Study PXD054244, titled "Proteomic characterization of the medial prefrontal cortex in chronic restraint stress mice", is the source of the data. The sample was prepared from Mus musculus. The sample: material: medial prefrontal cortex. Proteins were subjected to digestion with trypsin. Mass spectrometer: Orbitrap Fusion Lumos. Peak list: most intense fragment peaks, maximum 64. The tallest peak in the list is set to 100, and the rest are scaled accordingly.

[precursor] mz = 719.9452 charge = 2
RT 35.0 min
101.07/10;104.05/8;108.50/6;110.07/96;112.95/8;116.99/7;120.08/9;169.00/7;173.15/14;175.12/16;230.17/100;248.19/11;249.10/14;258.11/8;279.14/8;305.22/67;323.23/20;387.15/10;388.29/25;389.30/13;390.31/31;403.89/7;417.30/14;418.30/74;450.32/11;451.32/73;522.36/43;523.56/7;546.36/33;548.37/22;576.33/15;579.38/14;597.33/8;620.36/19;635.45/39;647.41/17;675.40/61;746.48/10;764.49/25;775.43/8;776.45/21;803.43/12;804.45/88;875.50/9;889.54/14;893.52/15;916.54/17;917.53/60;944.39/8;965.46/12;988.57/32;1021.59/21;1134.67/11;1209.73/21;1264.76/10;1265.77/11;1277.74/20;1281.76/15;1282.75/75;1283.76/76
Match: (+304.21)-LQEELAK(+304.21) (50%); else (+304.21)-LQEEIAK(+304.21) (50%)
The sequence fits with Ile and with Leu.
Ions assigned, assuming the first: 804.45 b4, 418.30 b1, 451.32 y1, 305.22 tag ion, 675.40 b3, 917.53 b5, 522.36 y2, 635.45 y3, 546.36 b2, 988.57 b6, 390.31 a1, 764.49 y4, 1021.59 y6, 776.45 a4, 647.41 a3, 101.07 imm. Q, 746.48 y4-H2O, 387.15 internal QEE, 258.11 internal QE